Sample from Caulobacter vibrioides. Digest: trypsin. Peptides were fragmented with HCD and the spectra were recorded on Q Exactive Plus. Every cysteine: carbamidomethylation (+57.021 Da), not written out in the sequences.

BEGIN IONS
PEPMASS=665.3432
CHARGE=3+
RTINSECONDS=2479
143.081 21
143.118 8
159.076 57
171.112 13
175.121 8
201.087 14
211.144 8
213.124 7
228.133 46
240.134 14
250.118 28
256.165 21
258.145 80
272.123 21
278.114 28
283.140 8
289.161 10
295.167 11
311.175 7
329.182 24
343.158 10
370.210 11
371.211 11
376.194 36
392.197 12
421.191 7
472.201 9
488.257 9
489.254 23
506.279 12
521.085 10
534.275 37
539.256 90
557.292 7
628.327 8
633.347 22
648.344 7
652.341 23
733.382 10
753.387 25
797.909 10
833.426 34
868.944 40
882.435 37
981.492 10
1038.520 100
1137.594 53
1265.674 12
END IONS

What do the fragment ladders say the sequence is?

Precursor at m/z 665.3432 and 3+, hence neutral mass 1993.008 Da.

y ions, from the C-terminus, starting at water plus a proton (19.018):
y1 175.121: +156.103 = R
y? 289.161: +114.040 = possibly N, or G + G
y? 376.194: +87.033 = S
y? 539.256: +163.062 = Y
y? 652.341: +113.085 = L/I
y? 753.387: +101.046 = T
y? 882.435: +129.048 = E
y? 981.492: +99.057 = V
y? 1038.520: +57.028 = G
y? 1137.594: +99.074 = V
y? 1265.674: +128.080 = K
From the end of the y ladder to the whole peptide (MH+): 728.34 = a gap, left open

Reading from the N-terminal end, the b series starts at a proton (1.007):
b2 159.076: +158.069 = a mass that would fit A + S, or G + T
b3 258.145: +99.069 = V
b4 329.182: +71.037 = A

Given the precursor mass, the b ion at 329.182 and the y ion at 1265.674 break bonds that are 400.17 apart: a gap, left open

From these steps alone: {158.069}VA{400.17}KVGVETLYS{114.040}R. Leu and Ile weigh the same, so both are written L.

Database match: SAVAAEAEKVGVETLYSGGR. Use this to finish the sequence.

Gap 158.069 -> SA (158.069)
Gap 400.17 -> AEAE (400.159)
Gap 114.040 -> GG (114.043)
Total: 1993.012 Da calculated, 1993.008 Da from the precursor.

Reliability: secure
Fragment ions: 175.121 (y1 +R), 289.161 (y3 +GG), 376.194 (y4 +S), 539.256 (y5 +Y), 652.341 (y6 +L), 753.387 (y7 +T), 882.435 (y8 +E), 981.492 (y9 +V), 1038.520 (y10 +G), 1137.594 (y11 +V), 1265.674 (y12 +K), 633.347 (y12²⁺), 733.382 (y14²⁺ +AE), 797.909 (y15²⁺ +E), 833.426 (y16²⁺ +A), 868.944 (y17²⁺ +A), 159.076 (b2 +SA), 258.145 (b3 +V), 329.182 (b4 +A), 240.134 (b3-H2O), 311.175 (b4-H2O), 143.081 (internal-AA), 143.118 (internal-AV-CO), 171.112 (internal-AV), 201.087 (internal-AE), 256.165 (internal-VGV), 272.123 (internal-AAE)